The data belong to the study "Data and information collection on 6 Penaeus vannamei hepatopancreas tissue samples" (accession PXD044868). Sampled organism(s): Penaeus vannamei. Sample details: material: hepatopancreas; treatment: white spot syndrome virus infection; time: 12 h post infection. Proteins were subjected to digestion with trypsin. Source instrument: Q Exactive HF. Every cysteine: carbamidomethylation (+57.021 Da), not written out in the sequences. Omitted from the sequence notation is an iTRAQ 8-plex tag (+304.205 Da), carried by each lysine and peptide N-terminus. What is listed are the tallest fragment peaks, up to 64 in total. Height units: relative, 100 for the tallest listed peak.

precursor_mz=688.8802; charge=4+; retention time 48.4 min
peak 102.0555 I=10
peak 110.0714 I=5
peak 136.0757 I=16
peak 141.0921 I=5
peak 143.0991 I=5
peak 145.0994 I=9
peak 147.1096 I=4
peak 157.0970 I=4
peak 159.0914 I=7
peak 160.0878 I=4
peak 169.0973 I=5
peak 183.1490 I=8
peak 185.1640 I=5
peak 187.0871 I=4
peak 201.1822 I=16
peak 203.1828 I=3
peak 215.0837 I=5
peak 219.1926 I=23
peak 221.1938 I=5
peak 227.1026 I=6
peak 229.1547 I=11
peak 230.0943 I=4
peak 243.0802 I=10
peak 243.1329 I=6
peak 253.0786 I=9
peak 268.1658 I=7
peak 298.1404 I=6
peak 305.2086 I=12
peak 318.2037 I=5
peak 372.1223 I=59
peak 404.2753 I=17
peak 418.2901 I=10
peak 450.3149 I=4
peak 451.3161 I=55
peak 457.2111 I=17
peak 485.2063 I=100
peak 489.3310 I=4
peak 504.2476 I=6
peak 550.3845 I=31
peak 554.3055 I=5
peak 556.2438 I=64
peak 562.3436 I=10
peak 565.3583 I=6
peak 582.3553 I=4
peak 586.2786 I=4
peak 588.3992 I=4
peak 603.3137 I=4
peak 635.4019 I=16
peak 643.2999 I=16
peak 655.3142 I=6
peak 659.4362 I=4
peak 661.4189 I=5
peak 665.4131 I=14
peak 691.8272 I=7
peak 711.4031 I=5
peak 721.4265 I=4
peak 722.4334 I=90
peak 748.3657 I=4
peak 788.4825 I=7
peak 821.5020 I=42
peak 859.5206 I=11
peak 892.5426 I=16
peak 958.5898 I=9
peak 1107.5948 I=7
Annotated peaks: imm. E at 102.0555 | imm. H at 110.0714 | y3^2 at 318.2037 | y1 at 451.3161 | b8^2 at 586.2786 | y3 at 635.4019 | b9^2 at 643.2999 | b10^2 at 691.8272 | b11^2 at 748.3657 | y5-H2O at 859.5206
Plausible peptides:
1. HVIDGDN(+0.98)DNPLPAVLEIPSK 50%
2. HVIDGDNDN(+0.98)PLPAVLEIPSK 5%
3. anything else 45%
The peaks do not settle the modification site.
Measured neutral mass: 2751.492 Da